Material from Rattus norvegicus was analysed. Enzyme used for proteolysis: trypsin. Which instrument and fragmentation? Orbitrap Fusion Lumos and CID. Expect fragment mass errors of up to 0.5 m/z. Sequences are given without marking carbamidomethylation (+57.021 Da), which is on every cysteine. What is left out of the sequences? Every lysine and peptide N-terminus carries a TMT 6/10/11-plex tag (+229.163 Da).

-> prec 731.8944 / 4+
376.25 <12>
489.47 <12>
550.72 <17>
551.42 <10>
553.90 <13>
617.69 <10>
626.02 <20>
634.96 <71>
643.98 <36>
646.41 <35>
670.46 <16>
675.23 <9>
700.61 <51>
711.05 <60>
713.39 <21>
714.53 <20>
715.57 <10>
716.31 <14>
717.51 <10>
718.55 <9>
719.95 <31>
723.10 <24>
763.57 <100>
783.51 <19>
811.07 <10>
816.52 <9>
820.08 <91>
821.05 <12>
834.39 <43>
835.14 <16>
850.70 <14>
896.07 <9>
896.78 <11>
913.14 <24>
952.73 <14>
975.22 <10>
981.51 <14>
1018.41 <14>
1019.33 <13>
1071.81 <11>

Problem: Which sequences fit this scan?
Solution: GGNVLITDTWISM[+15.9949]GQEDEKK (confidence 0.99)

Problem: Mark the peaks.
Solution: 376.25 (y1+), 489.47 (y4++), 553.90 (y5++), 634.96 (b10-H2O++), 643.98 (b10++), 646.41 (y7++), 670.46 (b5+), 700.61 (b11++), 719.95 (y8++), 763.57 (y9++), 783.51 (b6+), 820.08 (y10++), 913.14 (y11++), 981.51 (b8-H2O+), 1071.81 (y14++)

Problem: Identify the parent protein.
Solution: Ornithine transcarbamylase, mitochondrial (Otc, P00481), residues 256 to 275.

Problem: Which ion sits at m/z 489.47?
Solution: The signal at m/z 489.47 is annotated y4++: the last 4 residues (DEKK), charge 2+.

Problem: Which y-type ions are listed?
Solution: y1, y4, y5, y7, y8, y9, y10, y11 and y14.

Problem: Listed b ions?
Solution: b5, b6, b10 and b11.